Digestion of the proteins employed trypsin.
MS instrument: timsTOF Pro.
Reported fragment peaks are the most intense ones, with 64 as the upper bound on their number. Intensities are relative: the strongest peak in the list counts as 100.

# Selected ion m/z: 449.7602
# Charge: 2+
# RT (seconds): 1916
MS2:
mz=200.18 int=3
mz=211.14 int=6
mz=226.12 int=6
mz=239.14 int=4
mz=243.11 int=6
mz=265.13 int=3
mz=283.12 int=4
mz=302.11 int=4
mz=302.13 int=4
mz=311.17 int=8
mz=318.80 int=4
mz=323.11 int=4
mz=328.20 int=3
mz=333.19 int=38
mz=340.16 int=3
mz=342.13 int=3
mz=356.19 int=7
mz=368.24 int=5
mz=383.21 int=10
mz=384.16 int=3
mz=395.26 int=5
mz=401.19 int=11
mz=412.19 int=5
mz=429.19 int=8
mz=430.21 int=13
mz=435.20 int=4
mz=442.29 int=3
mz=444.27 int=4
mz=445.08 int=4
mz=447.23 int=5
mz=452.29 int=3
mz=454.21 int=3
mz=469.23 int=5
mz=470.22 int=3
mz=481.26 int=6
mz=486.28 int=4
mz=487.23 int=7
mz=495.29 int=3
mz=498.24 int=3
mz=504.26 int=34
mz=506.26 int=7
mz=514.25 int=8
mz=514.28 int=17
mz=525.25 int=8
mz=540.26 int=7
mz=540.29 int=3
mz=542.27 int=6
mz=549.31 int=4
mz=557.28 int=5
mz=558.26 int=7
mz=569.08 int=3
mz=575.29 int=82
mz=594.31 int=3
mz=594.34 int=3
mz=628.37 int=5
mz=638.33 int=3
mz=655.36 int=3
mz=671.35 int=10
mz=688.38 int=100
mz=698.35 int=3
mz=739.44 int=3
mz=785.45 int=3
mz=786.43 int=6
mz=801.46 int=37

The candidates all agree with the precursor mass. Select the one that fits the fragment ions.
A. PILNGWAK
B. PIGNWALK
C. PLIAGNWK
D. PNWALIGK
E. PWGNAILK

Option C, PLIAGNWK.

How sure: 99%
Peak labels:
333.19 y2 +WK
447.23 y3 +N
504.26 y4 +G
575.29 y5 +A
688.38 y6 +I
801.46 y7 +L
211.14 b2 +PL
395.26 b4 +IA
452.29 b5 +G
430.21 y3-NH3
487.23 y4-NH3
558.26 y5-NH3
671.35 y6-NH3
549.31 b6-NH3
243.11 int. AGN
356.19 int. IAGN
429.19 int. AGNW